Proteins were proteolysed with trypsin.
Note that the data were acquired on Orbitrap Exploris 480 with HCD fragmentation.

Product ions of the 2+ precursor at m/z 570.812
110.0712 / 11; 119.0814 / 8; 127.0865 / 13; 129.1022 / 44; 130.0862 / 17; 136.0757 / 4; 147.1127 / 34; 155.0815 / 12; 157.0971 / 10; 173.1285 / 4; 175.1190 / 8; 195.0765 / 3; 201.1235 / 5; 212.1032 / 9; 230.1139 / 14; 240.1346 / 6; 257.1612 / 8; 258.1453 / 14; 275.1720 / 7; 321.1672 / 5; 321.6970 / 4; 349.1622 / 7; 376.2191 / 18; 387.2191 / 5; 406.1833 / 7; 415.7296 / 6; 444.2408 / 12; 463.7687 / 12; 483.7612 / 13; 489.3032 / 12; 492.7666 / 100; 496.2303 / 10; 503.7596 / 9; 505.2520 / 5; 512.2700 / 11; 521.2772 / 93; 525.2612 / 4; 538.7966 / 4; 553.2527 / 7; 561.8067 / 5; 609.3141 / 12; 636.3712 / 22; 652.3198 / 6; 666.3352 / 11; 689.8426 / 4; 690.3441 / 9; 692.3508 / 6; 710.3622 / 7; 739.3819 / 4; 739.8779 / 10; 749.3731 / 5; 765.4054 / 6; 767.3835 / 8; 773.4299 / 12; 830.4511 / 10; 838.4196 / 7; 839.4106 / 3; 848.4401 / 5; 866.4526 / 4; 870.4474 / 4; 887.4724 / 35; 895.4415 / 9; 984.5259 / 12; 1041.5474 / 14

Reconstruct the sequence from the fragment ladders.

The precursor's neutral mass is 1139.609 Da, given m/z 570.812 and charge 2+.

y series, read from the C-terminus, beginning at water plus a proton (19.018):
y1 147.1127: +128.0949 = K
y2 275.1720: +128.0593 = Q
y3 376.2191: +101.0471 = T
y4 489.3032: +113.0841 = L/I
y5 636.3712: +147.0680 = F
y6 773.4299: +137.0587 = H
y7 830.4511: +57.0212 = G
y8 887.4724: +57.0213 = G
y9 984.5259: +97.0535 = P
y10 1041.5474: +57.0215 = G
Last y -> MH+ (whole peptide): 99.07 = V

b ladder, starting at 1.007 for a proton, read from the N-terminus:
b(n) 157.0971: +156.0898 = a gap, perhaps R, or G + V
b(n) 505.2520: +348.1549 = a gap, not read here
b(n) 652.3198: +147.0678 = F
b(n) 765.4054: +113.0856 = L/I
b(n) 866.4526: +101.0472 = T
Delta mass, final b ion to full peptide (MH+ minus water): 256.15 = a gap, perhaps K + Q

Peptide: VGPGGHFLTQK | calculated mass: 1139.609 Da. Telling L from I takes more than these masses.

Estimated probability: 99%
Explained peaks: 110.0712: immonium H, 127.0865: internal-GP-CO, 129.1022: a(2), 130.0862: y(1)-NH3, 147.1127: y(1), 155.0815: internal-GP, 157.0971: b(2), 212.1032: internal-GPG, 230.1139: internal-TQ, 257.1612: y(2)-H2O, 258.1453: y(2)-NH3, 275.1720: y(2), 349.1622: internal-PGGH, 376.2191: y(3), 387.2191: y(6)++, 415.7296: y(7)++, 444.2408: y(8)++, 483.7612: y(9)-H2O++, 489.3032: y(4), 492.7666: y(9)++, 496.2303: internal-PGGHF, 505.2520: b(6), 512.2700: y(10)-H2O++, 521.2772: y(10)++, 561.8067: precursor-H2O++, 609.3141: internal-PGGHFL, 636.3712: y(5), 652.3198: b(7), 765.4054: b(8), 773.4299: y(6), 830.4511: y(7), 848.4401: b(9)-H2O, 866.4526: b(9), 870.4474: y(8)-NH3, 887.4724: y(8), 984.5259: y(9), 1041.5474: y(10)